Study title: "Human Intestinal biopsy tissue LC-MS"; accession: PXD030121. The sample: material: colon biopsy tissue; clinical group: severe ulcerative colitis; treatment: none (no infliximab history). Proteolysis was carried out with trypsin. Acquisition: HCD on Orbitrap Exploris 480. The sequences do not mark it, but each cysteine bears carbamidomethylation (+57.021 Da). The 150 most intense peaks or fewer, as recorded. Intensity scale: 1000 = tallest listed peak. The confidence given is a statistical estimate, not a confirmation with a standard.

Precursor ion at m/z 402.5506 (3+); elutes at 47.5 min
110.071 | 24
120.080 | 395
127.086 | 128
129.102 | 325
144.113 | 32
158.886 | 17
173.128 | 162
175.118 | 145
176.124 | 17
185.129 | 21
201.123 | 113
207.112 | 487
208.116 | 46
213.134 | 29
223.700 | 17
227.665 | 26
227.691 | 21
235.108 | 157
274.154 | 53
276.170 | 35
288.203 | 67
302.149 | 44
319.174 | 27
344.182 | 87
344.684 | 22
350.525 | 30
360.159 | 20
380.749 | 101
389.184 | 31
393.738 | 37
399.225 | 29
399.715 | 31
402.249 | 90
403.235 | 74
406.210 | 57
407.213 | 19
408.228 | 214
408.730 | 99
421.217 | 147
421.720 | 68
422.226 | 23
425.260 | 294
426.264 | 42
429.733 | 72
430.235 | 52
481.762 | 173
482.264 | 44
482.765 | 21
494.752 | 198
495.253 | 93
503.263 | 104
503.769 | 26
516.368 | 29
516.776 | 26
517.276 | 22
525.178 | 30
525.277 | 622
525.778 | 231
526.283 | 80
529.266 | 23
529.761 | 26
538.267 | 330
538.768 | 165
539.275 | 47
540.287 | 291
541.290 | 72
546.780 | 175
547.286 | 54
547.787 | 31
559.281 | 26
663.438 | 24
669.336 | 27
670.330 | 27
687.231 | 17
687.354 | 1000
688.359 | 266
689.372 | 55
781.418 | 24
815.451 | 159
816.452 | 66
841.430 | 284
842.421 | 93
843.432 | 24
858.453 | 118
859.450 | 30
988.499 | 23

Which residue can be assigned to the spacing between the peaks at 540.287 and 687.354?
The gap amounts to 147.067; the matching residue is phenylalanine (F) at residue mass 147.068.

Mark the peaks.
175.118,y1 +R
288.203,y2 +L
425.260,y3 +H
213.134,y3(2+)
540.287,y4 +D
687.354,y5 +F
344.182,y5(2+)
858.453,y6 +K[+43.0058]
429.733,y6(2+)
503.263,y7(2+) +F
546.780,y8(2+) +S
201.123,b2 +IS
408.228,y3-NH3
669.336,y5-H2O
670.330,y5-NH3
841.430,y6-NH3
421.217,y6-NH3(2+)
988.499,y7-NH3
494.752,y7-NH3(2+)
538.267,y8-NH3(2+)
173.128,a2
207.112,int. SF-CO
235.108,int. SF
319.174,int. FK[+43.0058]
406.210,int. SFK[+43.0058]
110.071,imm H
120.080,imm F
176.124,y1 iso1
208.116,int. SF-CO iso1
344.684,y5(2+) iso1
407.213,int. SFK[+43.0058] iso1
421.720,y6-NH3(2+) iso1
426.264,y3 iso1
430.235,y6(2+) iso1
495.253,y7-NH3(2+) iso1
503.769,y7(2+) iso1
538.768,y8-NH3(2+) iso1
541.290,y4 iso1
547.286,y8(2+) iso1
547.787,y8(2+) iso2
688.359,y5 iso1
859.450,y6 iso1

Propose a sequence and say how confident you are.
{"ISFK[+43.0058]FDHLR": 0.85, "another sequence or form": 0.15}